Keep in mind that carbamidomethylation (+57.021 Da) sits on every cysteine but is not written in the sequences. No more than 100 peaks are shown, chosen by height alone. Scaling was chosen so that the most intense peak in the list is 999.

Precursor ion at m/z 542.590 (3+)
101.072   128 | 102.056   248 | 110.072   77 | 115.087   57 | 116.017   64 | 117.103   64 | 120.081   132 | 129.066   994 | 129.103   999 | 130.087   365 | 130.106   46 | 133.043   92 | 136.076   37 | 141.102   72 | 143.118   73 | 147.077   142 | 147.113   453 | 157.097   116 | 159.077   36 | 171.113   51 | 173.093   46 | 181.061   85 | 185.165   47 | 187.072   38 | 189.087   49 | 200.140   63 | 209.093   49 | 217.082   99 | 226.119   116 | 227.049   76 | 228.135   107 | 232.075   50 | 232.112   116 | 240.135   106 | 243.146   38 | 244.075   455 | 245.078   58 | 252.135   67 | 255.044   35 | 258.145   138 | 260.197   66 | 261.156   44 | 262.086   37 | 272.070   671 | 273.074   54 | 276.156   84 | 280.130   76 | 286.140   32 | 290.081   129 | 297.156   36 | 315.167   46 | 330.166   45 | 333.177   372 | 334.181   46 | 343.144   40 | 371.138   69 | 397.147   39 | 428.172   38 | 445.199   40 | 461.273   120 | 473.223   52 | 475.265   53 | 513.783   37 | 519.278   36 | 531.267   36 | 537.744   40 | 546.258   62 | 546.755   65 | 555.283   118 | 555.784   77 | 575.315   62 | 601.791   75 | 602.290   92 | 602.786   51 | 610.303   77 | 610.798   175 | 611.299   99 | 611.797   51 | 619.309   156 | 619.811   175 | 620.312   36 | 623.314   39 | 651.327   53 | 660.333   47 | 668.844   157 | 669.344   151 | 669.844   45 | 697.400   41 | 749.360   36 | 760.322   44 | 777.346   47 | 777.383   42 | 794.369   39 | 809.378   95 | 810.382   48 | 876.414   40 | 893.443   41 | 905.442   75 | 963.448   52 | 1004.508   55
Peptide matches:
  ECVQCRAFNKGEK | 99%
PTMs: only the fixed ones; Molecular formula: C66H108N22O22S2; Intensity explained: 53%; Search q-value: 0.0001; From protein: Integrin beta-1 (Itgb1, P09055); Residues: 645-657; Order taken from the database: E1-C2, R6-F8
Fragment matches: 101.072 [immonium Q], 102.056 [a1+], 120.081 [immonium F], 129.103 [y1-H2O+], 130.087 [y1-NH3+], 130.106 [y1-H2O+ iso1], 133.043 [immonium C(cam)], 147.113 [y1+], 258.145 [y2-H2O+], 262.086 [a2+], 272.070 [b2-H2O+], 273.074 [b2-H2O+ iso1], 276.156 [y2+], 290.081 [b2+], 315.167 [y3-H2O+], 333.177 [y3+], 334.181 [y3+ iso1], 371.138 [b3-H2O+], 445.199 [int. QCR], 461.273 [y4+], 475.265 [y8++], 555.283 [y9++], 555.784 [y9++ iso1], 575.315 [y5+], 610.303 [y10-H2O++], 610.798 [y10-NH3++], 611.299 [y10-NH3++ iso1], 611.797 [y10-NH3++ iso2], 619.309 [y10++], 619.811 [y10++ iso1], 620.312 [y10++ iso2], 660.333 [y11-NH3++], 668.844 [y11++], 669.344 [y11++ iso1], 669.844 [y11++ iso2]

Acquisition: Species: Mus musculus. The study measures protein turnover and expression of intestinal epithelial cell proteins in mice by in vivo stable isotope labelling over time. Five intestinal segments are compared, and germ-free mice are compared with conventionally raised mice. Sample details: fraction: SAX fraction pH 11. Proteins were proteolysed with trypsin. Fragmentation = HCD.